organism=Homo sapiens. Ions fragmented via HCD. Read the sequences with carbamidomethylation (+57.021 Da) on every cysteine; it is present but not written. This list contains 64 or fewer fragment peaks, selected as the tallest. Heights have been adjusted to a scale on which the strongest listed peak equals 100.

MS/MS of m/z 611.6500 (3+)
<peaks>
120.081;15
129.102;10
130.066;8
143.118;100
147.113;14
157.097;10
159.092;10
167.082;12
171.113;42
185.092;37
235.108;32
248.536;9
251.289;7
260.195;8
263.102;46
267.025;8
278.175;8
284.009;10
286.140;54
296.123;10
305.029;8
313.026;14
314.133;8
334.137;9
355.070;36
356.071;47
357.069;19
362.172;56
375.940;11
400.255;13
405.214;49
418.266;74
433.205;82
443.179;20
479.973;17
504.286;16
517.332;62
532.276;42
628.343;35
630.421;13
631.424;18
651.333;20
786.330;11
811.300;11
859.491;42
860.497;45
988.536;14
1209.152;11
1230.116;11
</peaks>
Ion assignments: [(147.113, "y(1)"), (260.195, "y(2)"), (418.266, "y(4)"), (517.332, "y(5)"), (630.421, "y(6)"), (859.491, "y(8)"), (988.536, "y(9)"), (651.333, "y(12)^2+"), (171.113, "b(2)"), (286.140, "b(3)"), (433.205, "b(4)"), (532.276, "b(5)"), (129.102, "y(1)-18"), (400.255, "y(4)-18"), (143.118, "a(2)"), (405.214, "a(4)"), (157.097, "int. VG"), (167.082, "int. PS-18"), (185.092, "int. PS"), (235.108, "int. DF-28"), (263.102, "int. DF"), (296.123, "int. PSE-18"), (314.133, "int. PSE"), (362.172, "int. VDF"), (443.179, "int. PSEE"), (120.081, "imm F"), (860.497, "y(8) iso1")]
Potential peptides: {"AVDFVPSEENN(deam)LVGTLK": "45%", "AVDFVPSEEN(deam)NLVGTLK": "45%"}
Too few site-determining ions to place the modification firmly.
Protein's organism: Homo sapiens
Neutral mass: 1831.928 Da